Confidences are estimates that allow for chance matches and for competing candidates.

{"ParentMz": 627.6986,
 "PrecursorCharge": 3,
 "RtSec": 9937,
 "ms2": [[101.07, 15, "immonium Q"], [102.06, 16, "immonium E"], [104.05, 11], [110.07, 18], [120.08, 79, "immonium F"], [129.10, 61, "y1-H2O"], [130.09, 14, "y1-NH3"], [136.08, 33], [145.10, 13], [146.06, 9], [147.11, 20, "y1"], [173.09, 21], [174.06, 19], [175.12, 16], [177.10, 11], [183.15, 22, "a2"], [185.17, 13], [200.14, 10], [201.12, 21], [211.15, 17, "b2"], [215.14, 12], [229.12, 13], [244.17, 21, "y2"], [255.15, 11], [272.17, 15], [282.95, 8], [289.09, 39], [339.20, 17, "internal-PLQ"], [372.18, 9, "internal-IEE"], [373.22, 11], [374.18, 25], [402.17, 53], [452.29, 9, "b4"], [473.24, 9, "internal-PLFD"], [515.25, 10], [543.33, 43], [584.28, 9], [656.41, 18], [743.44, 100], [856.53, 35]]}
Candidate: LPLQPLFDTIEELKPK
How sure: 0.90
Runners-up: -
Modifications: none; Formula: C89H145N19O25; Precursor error: +4.3 ppm; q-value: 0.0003; Source protein: Cys-Gly metallodipeptidase DUG1 (DUG1, Q5AKA5); Order not fixed by the main ion series: L1-P2, L3-Q4, P5-K14

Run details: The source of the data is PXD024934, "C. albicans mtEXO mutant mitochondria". The biological material was derived from Candida albicans. Conditions of this sample: material: isolated mitochondria; extract: FASP trypsin digest. The peptides result from digestion with trypsin. These are HCD spectra acquired on LTQ Orbitrap Elite.